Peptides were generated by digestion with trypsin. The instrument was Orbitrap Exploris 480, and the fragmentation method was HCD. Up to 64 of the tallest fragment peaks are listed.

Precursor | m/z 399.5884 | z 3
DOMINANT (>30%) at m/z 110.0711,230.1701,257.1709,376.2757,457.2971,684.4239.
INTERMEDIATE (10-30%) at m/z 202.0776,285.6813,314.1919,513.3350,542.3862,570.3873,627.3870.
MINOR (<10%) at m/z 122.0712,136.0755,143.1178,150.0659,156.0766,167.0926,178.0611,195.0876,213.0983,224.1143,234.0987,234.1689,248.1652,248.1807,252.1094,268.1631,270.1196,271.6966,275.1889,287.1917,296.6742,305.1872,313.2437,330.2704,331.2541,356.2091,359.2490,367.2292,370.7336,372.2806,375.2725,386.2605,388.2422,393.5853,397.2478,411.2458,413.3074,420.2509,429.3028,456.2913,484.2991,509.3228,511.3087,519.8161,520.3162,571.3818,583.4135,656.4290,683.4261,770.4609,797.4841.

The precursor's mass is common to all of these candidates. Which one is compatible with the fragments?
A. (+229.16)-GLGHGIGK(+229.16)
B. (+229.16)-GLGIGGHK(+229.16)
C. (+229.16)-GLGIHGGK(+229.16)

B, that is, (+229.16)-GLGIGGHK(+229.16). Match counts for b and y ions: 6 for A, 11 for B and 9 for C.

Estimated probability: 0.99
Ion assignments: [(376.2757, "y1"), (513.3350, "y2"), (257.1709, "y2^2"), (285.6813, "y3^2"), (314.1919, "y4^2"), (370.7336, "y5^2"), (797.4841, "y6"), (287.1917, "b1"), (457.2971, "b3"), (684.4239, "b6"), (411.2458, "b7^2"), (359.2490, "y1-17"), (372.2806, "a2"), (429.3028, "a3"), (656.4290, "a6"), (393.5853, "precursor-18^3"), (167.0926, "GH-28 internal"), (195.0876, "GH internal"), (252.1094, "GGH internal"), (110.0711, "immonium H"), (230.1701, "whole tag")]